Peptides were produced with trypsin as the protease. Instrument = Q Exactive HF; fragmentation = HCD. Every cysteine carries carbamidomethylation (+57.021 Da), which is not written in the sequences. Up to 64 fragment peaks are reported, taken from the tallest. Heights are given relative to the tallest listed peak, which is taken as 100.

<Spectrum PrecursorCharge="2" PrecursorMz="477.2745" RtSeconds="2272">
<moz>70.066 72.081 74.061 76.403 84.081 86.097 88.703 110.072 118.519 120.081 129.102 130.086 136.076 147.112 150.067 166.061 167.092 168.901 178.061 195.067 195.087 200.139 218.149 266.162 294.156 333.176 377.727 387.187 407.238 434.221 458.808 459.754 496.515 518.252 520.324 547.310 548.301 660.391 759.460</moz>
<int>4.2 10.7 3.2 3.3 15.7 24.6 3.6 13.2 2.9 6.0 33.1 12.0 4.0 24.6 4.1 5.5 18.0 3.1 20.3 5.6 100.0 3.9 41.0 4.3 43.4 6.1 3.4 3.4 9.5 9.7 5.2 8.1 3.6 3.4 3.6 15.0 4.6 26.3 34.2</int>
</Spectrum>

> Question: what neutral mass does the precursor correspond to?
By the relation M = (m/z − 1.00728) × 2, M is 952.534 Da.

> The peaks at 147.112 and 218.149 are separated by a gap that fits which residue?
Peak-to-peak difference 71.037; matches alanine (A), residue mass 71.037.

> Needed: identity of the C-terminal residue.
Lysine, i.e. K.

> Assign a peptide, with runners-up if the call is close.
GHVILTDAK (confidence 0.99)

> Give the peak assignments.
  195.087 b2
  294.156 b3
  218.149 y2
  759.460 y7
  129.102 y1-18
  660.391 y6
  86.097 imm(L/I)
  147.112 y1
  167.092 a2
  84.081 imm(K-17)
  547.310 y5
  110.072 imm(H)
  130.086 y1-17
  72.081 imm(V)
  434.221 y4
  407.238 b4
  333.176 y3
  266.162 a3
  200.139 y2-18
  520.324 b5
  74.061 imm(T)

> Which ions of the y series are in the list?
y1, y2, y3, y4, y5, y6 and y7.

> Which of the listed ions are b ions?
b2, b3, b4 and b5.

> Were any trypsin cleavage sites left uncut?
It has none.

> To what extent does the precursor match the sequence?
Theory gives m/z 477.2744; the error is then +0.3 ppm.